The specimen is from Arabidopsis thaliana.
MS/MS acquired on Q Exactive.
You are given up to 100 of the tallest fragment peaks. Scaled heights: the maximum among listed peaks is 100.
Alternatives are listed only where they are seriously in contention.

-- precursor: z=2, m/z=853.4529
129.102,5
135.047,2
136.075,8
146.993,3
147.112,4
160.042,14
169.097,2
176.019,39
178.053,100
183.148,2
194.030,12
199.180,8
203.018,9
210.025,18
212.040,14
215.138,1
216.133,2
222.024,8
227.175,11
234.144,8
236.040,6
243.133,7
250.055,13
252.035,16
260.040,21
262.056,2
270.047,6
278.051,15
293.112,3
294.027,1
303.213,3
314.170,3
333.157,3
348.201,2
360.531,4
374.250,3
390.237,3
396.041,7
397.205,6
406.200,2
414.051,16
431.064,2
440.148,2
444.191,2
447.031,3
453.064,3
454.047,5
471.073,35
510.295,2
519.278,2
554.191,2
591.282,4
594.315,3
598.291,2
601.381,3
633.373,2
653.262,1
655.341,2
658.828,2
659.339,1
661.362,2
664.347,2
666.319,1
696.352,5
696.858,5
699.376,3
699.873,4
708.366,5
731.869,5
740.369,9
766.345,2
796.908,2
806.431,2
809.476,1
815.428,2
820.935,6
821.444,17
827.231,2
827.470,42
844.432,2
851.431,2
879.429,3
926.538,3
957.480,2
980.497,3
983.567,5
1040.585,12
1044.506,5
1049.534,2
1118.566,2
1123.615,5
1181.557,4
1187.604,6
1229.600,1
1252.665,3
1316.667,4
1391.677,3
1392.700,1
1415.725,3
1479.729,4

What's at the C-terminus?
Lysine (K)

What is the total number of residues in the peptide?
15 residues.

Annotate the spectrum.
y1-H2O at 129.10 | imm(Y) at 136.08 | y1 at 147.11 | a2 at 199.18 | b2 at 227.18 | y2 at 303.21 | y3 at 374.25 | b3 at 390.24 | internal-LYE at 406.20 | internal-YEM[+15.9949] at 440.15 | b4 at 519.28 | y11++ at 594.32 | y5 at 601.38 | y12++ at 658.83 | b6-CH4SO at 659.34 | b5 at 666.32 | y13-CH4SO++ at 708.37 | y13++ at 740.37 | y14++ at 796.91 | y7-H2O at 809.48 | b8-CH4SO at 815.43 | p-CH4SO++ at 821.44 | y7 at 827.47 | p-H2O++ at 844.43 | a8 at 851.43 | b8 at 879.43 | y8 at 926.54 | y9 at 983.57 | y10 at 1040.59 | y11-CH4SO at 1123.62 | y11 at 1187.60 | y12-CH4SO at 1252.67 | y12 at 1316.67 | y13-CH4SO at 1415.73 | y13 at 1479.73

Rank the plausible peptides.
ILYEM[+15.9949]GGVPENIARK
Est. probability: 99%
Alternatives: none

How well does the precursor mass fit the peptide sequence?
We calculate m/z 853.4507, so the error is +2.6 ppm.

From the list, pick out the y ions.
y1, y2, y3, y5, y7, y8, y9, y10, y11, y12, y13 and y14.

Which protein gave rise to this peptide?
Large ribosomal subunit protein uL16c (rpl16, P56793), residues 102 to 116.